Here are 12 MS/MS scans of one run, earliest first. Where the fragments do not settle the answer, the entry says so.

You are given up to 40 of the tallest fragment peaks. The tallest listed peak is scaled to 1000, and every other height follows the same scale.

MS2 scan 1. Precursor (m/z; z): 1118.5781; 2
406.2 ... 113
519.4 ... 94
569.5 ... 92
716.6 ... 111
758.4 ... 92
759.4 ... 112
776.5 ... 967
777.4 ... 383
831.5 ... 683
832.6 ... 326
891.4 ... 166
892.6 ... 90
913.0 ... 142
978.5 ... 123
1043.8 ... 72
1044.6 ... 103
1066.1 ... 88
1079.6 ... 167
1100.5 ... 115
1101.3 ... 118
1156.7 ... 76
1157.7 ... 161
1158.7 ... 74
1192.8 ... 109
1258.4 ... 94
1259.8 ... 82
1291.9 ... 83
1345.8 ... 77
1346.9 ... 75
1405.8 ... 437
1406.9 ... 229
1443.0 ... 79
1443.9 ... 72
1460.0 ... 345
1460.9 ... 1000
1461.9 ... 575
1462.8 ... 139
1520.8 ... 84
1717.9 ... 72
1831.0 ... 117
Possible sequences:
- AVIERFN[+0.9840]NVLTSN[+0.9840]GAEITGTK (90%)
- AVIERFNN[+0.9840]VLTSN[+0.9840]GAEITGTK (10%)
Fragment ions for the first candidate:
  406.2 y(4)
  519.4 y(5)
  569.5 b(5)
  716.6 b(6)
  758.4 y(8)-H2O
  759.4 y(8)-NH3 or b(14)++
  776.5 y(8)
  777.4 y(8) M+1
  831.5 b(7)
  832.6 b(7) M+1
  891.4 y(9)
  892.6 y(9) M+1
  978.5 y(10)
  1044.6 b(9)
  1079.6 y(11)
  1157.7 b(10)
  1158.7 b(10) M+1
  1192.8 y(12)
  1291.9 y(13)
  1345.8 b(12)
  1346.9 b(12) M+1
  1405.8 y(14)
  1406.9 y(14) M+1
  1443.0 b(13)-H2O
  1460.9 b(13)
  1461.9 b(13) M+1
  1520.8 y(15)
  1717.9 b(16)
  1831.0 b(17)

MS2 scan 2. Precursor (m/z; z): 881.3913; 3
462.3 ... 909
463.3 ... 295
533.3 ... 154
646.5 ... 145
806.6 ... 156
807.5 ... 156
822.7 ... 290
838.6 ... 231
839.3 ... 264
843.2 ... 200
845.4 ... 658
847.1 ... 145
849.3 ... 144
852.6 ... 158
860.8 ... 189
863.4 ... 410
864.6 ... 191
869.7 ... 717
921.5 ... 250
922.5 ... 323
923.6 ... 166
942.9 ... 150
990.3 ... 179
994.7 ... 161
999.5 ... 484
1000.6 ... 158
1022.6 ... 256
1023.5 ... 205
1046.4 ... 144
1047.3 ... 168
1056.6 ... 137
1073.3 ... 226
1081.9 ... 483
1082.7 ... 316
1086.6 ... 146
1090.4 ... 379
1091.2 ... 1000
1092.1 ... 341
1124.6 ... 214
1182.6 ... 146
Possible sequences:
- YDAANHDVISNASC[+57.0215]TTN[+0.9840]C[+57.0215]LAPFAK as its M+1 isotope (60%)
- YDAANHDVISN[+0.9840]ASC[+57.0215]TTN[+0.9840]C[+57.0215]LAPFAK (15%)
- none of these (25%)
Fragment ions for the first candidate:
  462.3 y(4)
  463.3 y(4) M+1
  533.3 y(5)
  646.5 y(6)
  806.6 y(7)
  860.8 b(16)++
  921.5 y(8)
  999.5 b(9)
  1000.6 b(9) M+1
  1022.6 y(9)
  1023.5 y(9) M+1
  1086.6 b(10)
  1090.4 b(20)++

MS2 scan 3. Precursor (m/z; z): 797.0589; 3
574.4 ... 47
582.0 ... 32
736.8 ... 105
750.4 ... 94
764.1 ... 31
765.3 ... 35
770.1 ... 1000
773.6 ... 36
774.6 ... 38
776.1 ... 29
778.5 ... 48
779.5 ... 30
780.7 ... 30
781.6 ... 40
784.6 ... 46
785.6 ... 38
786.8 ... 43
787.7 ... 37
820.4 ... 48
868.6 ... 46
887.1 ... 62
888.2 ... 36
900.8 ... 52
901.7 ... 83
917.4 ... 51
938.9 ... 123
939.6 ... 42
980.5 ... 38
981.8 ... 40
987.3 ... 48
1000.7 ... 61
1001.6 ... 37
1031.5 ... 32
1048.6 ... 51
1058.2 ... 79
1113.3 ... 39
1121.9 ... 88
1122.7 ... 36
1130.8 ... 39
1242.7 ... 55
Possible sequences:
- LFRFAN[+0.9840]SYLEVMNERENQK (95%)
Fragment ions:
  574.4 y(9)++
  736.8 b(12)++
  750.4 b(6)
  917.4 y(7)
  1031.5 y(8)-NH3
  1048.6 y(8)
  1058.2 b(17)++
  1121.9 b(18)++
  1242.7 b(10)

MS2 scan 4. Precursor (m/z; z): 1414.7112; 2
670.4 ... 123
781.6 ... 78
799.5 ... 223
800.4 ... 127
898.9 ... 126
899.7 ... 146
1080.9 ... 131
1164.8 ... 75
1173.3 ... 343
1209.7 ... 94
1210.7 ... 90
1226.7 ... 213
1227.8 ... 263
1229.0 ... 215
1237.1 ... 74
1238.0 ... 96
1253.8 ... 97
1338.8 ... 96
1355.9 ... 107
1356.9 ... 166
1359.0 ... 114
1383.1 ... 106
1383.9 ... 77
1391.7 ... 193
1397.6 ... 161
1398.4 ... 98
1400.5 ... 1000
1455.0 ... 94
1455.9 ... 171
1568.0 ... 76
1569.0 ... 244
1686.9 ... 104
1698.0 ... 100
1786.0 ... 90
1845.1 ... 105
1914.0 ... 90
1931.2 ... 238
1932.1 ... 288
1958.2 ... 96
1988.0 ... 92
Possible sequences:
- [+26.0157]-SLEEGQEVSFEIVEGNRGPQASNVVK (35%)
- none of these (65%)
Fragment ions:
  670.4 b(6)
  781.6 b(7)-H2O
  799.5 b(7)
  800.4 b(7) M+1
  899.7 y(9)
  1209.7 y(12)-NH3
  1210.7 y(12)-NH3 M+1
  1226.7 y(12)
  1237.1 y(23)++
  1338.8 y(13)-NH3
  1355.9 y(13)
  1455.0 y(14)
  1568.0 y(15)
  1931.2 y(18)
  1932.1 y(18) M+1

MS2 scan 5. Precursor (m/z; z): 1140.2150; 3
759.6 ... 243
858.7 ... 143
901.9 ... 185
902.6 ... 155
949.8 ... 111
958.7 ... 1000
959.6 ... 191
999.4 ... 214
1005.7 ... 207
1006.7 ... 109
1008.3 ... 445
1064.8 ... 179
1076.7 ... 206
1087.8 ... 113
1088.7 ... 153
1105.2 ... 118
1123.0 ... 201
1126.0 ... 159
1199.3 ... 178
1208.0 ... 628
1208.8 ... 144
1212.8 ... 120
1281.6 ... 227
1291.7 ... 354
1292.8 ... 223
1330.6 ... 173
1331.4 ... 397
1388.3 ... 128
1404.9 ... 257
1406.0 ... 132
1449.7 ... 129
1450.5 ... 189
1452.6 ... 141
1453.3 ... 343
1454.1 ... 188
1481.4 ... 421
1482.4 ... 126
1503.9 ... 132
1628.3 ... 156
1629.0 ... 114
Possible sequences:
- SAIANAEH[+57.0215]NYEMDANNLVISQAFVDEGPTLK (10%)
- [+57.0215]-SAIANAEHNYEMDANNLVISQAFVDEGPTLK (5%)
- SAIANAEHNYE[+57.0215]MDANNLVISQAFVDEGPTLK (5%)
- SAIANAE[+57.0215]HNYEMDANNLVISQAFVDEGPTLK (5%)
- none of these (75%)
Fragment ions for the first candidate:
  759.6 y(7)
  858.7 y(8)
  901.9 b(16)++
  949.8 b(17)-H2O++ or y(18)-H2O++
  958.7 b(17)++ or y(18)++
  1005.7 y(9)
  1006.7 y(9) M+1
  1008.3 b(18)++
  1064.8 b(19)++
  1076.7 y(10)
  1087.8 y(29)+++
  1208.0 b(22)++
  1281.6 b(23)++
  1291.7 y(12)
  1292.8 y(12) M+1
  1330.6 b(24)++
  1388.3 b(25)++
  1404.9 y(13)
  1406.0 y(13) M+1
  1452.6 b(26)++
  1481.4 b(27)++
  1503.9 y(14)

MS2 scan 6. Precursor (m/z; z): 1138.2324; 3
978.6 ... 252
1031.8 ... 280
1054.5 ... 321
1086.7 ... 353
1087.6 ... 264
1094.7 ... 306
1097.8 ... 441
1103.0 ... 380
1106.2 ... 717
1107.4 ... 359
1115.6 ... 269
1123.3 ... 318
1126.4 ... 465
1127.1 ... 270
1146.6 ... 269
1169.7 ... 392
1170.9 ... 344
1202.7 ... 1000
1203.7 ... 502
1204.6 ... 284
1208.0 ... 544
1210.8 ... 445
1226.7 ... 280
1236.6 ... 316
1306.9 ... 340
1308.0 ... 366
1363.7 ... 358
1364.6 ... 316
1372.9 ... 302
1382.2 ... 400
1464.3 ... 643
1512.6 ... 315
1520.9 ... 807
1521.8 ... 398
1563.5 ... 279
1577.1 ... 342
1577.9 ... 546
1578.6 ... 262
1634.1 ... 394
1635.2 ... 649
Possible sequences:
- [+57.0215]-YNQLLRIEDQLAETAQYHGINSFYNLNK (20%)
- YNQLLRIE[+57.0215]DQLAETAQYHGINSFYNLNK (10%)
- none of these (70%)
Fragment ions for the first candidate:
  978.6 y(25)-H2O+++ or y(25)-NH3+++
  1054.5 b(17)++
  1106.2 y(19)++
  1169.7 y(10)
  1170.9 y(10) M+1
  1202.7 b(9)
  1203.7 b(9) M+1
  1208.0 b(20)++
  1306.9 y(11)
  1382.2 b(23)++
  1577.1 b(26)++
  1634.1 b(27)++

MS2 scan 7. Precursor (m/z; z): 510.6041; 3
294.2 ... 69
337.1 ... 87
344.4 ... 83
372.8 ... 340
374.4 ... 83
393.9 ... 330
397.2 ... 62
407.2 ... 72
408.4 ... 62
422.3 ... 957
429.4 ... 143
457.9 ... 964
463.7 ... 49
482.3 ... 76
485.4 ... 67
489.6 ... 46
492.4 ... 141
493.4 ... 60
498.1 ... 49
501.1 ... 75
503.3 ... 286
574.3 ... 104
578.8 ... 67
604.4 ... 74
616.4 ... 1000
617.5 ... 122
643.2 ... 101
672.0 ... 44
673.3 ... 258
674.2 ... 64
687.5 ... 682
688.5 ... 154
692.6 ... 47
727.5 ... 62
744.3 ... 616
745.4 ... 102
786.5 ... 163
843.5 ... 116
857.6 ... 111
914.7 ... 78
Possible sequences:
- GME[+57.0215]QAVAVAIENLK (20%)
- GM[+57.0215]EQAVAVAIENLK (20%)
- [+57.0215]-GMEQAVAVAIENLK (20%)
- none of these (40%)
Fragment ions for the first candidate:
  344.4 y(6)++
  372.8 b(7)++
  374.4 y(3)
  393.9 y(7)++
  422.3 b(8)++
  429.4 y(8)++
  457.9 b(9)++
  503.3 y(4) or b(4)
  574.3 b(5)
  616.4 y(5)
  617.5 y(5) M+1
  673.3 b(6)
  674.2 b(6) M+1
  687.5 y(6)
  688.5 y(6) M+1
  692.6 b(13)++
  744.3 b(7)
  745.4 b(7) M+1
  786.5 y(7)
  843.5 b(8)
  857.6 y(8)

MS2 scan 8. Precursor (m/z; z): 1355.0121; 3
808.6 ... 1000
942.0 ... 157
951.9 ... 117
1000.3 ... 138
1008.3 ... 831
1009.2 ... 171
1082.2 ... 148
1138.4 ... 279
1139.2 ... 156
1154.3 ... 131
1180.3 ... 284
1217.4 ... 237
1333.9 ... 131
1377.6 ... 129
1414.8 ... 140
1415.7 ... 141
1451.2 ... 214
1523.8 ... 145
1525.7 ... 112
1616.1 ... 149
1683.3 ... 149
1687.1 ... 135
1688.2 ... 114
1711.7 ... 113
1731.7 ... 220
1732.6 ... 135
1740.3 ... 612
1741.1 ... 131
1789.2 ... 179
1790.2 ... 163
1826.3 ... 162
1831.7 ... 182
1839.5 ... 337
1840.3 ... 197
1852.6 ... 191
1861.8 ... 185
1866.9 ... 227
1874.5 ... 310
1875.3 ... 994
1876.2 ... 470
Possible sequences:
- NTMTRRAVEQ[+0.9840]AELN[+0.9840]GLNDFLTGPNAIAFSTEDVVAPAK (15%)
- NTMTRRAVEQAELN[+0.9840]GLN[+0.9840]DFLTGPNAIAFSTEDVVAPAK (15%)
- N[+0.9840]TMTRRAVEQAELNGLNDFLTGPNAIAFSTEDVVAPAK as its M+1 isotope (15%)
- NTMTRRAVEQAELN[+0.9840]GLNDFLTGPN[+0.9840]AIAFSTEDVVAPAK (10%)
- none of these (45%)
Fragment ions for the first candidate:
  942.0 y(19)-H2O++ or b(17)-H2O++
  1008.3 b(18)++
  1082.2 y(21)++ or b(19)++
  1180.3 b(21)-H2O++
  1217.4 b(22)++ or y(12)-NH3
  1415.7 b(26)++
  1451.2 b(27)++
  1683.3 b(31)++
  1687.1 y(17)
  1688.2 y(17) M+1
  1740.3 b(32)++
  1839.5 b(34)++
  1875.3 b(35)++

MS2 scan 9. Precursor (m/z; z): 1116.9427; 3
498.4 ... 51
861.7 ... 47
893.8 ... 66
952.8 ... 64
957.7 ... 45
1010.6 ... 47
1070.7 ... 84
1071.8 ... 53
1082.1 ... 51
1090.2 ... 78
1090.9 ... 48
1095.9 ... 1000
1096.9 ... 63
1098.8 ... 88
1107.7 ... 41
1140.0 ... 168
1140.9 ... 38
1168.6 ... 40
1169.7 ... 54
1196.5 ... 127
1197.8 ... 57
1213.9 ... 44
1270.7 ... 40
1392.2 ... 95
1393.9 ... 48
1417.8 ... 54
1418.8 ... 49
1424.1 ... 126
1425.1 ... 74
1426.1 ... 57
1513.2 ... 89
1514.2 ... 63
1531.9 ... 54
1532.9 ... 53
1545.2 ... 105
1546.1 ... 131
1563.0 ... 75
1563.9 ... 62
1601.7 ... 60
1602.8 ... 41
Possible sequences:
- RLIDIVN[+0.9840]PTPQTVDALM[+15.9949]RLDLPSGVDIEIK (30%)
- RLIDIVNPTPQ[+0.9840]TVDALM[+15.9949]RLDLPSGVDIEIK (25%)
- none of these (45%)
Fragment ions for the first candidate:
  498.4 b(4)
  893.8 y(16)++
  957.7 y(9)
  1070.7 y(10)
  1071.8 y(10) M+1
  1140.0 b(20)++
  1168.6 y(11)-NH3
  1196.5 b(21)++
  1424.1 b(26)++
  1545.2 b(28)++

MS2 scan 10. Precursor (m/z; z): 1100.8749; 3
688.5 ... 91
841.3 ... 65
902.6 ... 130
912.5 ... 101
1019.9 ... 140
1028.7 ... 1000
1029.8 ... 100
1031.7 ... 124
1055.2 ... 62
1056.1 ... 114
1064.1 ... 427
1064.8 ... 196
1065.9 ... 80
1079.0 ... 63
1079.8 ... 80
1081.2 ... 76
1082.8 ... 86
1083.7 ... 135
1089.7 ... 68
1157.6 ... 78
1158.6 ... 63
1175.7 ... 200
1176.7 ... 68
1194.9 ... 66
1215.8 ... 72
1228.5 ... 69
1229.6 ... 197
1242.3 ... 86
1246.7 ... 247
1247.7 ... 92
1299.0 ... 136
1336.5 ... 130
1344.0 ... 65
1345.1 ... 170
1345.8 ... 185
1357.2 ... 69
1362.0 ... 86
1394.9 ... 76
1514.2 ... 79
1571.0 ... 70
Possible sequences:
- [+57.0215]-GLNTAVGDEGGFAPNLGSNEEALQTIVEAIEK (30%)
- none of these (70%)
Fragment ions:
  688.5 y(6)
  902.6 y(8)
  1079.8 b(22)++
  1157.6 b(12)-H2O
  1175.7 b(12)
  1176.7 b(12) M+1
  1229.6 b(13)-NH3
  1246.7 b(13)
  1247.7 b(13) M+1
  1344.0 y(12)
  1345.1 y(26)++
  1571.0 b(16)

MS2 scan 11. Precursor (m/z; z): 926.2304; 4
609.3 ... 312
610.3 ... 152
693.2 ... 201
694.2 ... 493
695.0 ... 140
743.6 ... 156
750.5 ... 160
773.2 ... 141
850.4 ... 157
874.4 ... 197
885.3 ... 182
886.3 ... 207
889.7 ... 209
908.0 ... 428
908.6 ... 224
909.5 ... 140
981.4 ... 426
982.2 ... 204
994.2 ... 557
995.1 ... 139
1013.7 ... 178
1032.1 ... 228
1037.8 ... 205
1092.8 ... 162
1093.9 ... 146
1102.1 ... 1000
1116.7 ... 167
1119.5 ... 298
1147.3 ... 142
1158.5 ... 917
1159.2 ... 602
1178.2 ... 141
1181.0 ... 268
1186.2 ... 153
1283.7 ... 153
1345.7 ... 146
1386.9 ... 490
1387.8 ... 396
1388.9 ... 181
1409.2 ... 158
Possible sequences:
- LGANAILGVSMAC[+57.0215]AR[+0.9840]AAADFLQIPLYQYLGGFNSK (50%)
- LGAN[+0.9840]AILGVSMAC[+57.0215]ARAAADFLQIPLYQYLGGFNSK (25%)
- none of these (25%)
Fragment ions for the first candidate:
  609.3 y(6)
  610.3 y(6) M+1
  694.2 y(12)++
  750.5 y(13)++
  850.4 b(18)++
  885.3 y(8)
  908.0 b(19)++
  981.4 b(20)++
  1013.7 y(9)
  1037.8 y(18)++
  1092.8 y(30)+++
  1102.1 b(22)++
  1116.7 y(31)+++
  1158.5 b(23)++
  1178.2 y(33)+++ or y(21)-H2O++
  1345.7 b(26)++
  1386.9 y(12)
  1387.8 y(12) M+1
  1409.2 b(27)++

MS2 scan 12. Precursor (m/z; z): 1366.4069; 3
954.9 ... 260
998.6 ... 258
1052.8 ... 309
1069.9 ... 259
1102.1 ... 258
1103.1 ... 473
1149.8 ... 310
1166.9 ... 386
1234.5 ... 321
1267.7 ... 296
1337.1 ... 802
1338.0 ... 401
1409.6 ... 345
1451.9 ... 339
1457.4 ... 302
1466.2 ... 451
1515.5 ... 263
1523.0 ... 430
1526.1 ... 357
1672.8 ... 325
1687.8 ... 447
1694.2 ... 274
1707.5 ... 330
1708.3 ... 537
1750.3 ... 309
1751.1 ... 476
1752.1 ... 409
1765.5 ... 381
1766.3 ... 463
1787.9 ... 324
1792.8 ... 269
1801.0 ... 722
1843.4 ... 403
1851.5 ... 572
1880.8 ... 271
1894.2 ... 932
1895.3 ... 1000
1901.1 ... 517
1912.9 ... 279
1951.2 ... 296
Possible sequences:
- ALIVTADANEAVALSARNIPGVTVVEAN[+0.9840]GINVLDVVNHEK (50%)
- ALIVTADANEAVALSARNIPGVTVVEANGINVLDVVNHEK as its M+1 isotope (5%)
- none of these (45%)
Fragment ions for the first candidate:
  998.6 b(10)
  1052.8 y(9)
  1069.9 b(11)
  1166.9 y(10)
  1234.5 y(36)+++
  1267.7 y(37)+++
  1451.9 y(13)
  1523.0 y(14)
  1707.5 y(33)++
  1751.1 y(16)
  1752.1 y(16) M+1
  1843.4 b(37)++
  1894.2 b(19)
  1895.3 b(19) M+1
  1951.2 y(18)

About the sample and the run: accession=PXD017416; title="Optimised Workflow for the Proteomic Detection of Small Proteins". This one is from Bacillus subtilis subsp. subtilis str. 168. The enzyme used for digestion was trypsin. Fragmentation technique: CID. MS2 resolution: low (0.5 m/z tolerance).